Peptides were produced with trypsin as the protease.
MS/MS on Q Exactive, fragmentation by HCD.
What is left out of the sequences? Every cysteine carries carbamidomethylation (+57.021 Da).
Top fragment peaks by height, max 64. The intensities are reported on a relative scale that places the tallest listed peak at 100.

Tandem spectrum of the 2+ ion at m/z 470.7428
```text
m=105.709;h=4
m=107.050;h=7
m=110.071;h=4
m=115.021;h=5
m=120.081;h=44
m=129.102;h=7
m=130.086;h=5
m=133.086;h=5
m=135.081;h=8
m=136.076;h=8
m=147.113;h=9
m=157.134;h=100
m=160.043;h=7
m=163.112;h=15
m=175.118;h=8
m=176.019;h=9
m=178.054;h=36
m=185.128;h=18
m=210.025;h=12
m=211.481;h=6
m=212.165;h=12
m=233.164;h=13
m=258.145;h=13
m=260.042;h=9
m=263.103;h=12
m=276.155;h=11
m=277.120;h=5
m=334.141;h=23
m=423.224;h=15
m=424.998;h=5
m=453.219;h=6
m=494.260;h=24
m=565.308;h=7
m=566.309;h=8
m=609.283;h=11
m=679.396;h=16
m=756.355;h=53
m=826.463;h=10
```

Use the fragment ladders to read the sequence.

Charge 2+ and m/z 470.7428 put the neutral mass of the precursor at 939.471 Da.

The y series goes from the C-terminus, and its starting value is water plus a proton (19.018):
y1 147.113: +128.095 = K
y2 276.155: +129.042 = E
y3 423.224: +147.069 = F
y4 494.260: +71.036 = A
y5 609.283: +115.023 = D
y6 756.355: +147.072 = F
Between the last y ion and the whole peptide (MH+): 184.12 = a gap consistent with A + L/I

Together the steps give <gap 184.12>FDAFEK, with each open stretch written as its mass.

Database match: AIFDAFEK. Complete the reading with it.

184.12 Da is AI, whose residues add up to 184.121.
Whole peptide: calculated 939.470 Da, measured 939.471.

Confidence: 0.99
Fragment matches:
- 120.081: imm. F
- 129.102: y1-H2O
- 130.086: y1-NH3
- 147.113: y1
- 157.134: a2
- 185.128: b2
- 258.145: y2-H2O
- 263.103: FD internal
- 276.155: y2
- 277.120: FE internal
- 334.141: FDA internal
- 423.224: y3
- 494.260: y4
- 609.283: y5
- 756.355: y6